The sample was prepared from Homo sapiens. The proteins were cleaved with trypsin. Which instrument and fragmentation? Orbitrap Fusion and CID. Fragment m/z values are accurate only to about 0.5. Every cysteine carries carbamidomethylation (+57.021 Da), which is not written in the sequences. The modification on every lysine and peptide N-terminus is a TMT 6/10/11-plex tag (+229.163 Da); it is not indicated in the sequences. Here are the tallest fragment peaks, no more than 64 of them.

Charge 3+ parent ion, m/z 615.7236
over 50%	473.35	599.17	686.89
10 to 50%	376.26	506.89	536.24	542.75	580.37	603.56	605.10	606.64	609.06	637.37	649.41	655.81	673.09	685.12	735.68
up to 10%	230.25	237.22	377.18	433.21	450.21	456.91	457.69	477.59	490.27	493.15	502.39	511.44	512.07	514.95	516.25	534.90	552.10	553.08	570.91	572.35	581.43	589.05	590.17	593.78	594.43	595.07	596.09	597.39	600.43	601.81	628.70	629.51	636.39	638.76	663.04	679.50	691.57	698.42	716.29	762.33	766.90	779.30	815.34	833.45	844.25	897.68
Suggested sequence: RGVLLMLFGGVPK
Confidence: secure, 99%
Elemental formula: C81[13C]8H151N19[15N]2O18S | Calculated mass: 1844.1476 Da | Precursor mass error: +0.8 ppm | Share of listed intensity explained: 38% | Bond coverage: 7 of 12 | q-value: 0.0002 | Protein: DNA replication licensing factor MCM6 (MCM6, Q14566) | Location: 366-378
Ion assignments:
| m/z | ion |
|---|---|
| 473.35 | y2 |
| 686.89 | y5 |
| 542.75 | b3 |
| 655.81 | b4 |
| 506.89 | b7^2 |
| 609.06 | b9^2 |
| 735.68 | b12^2 |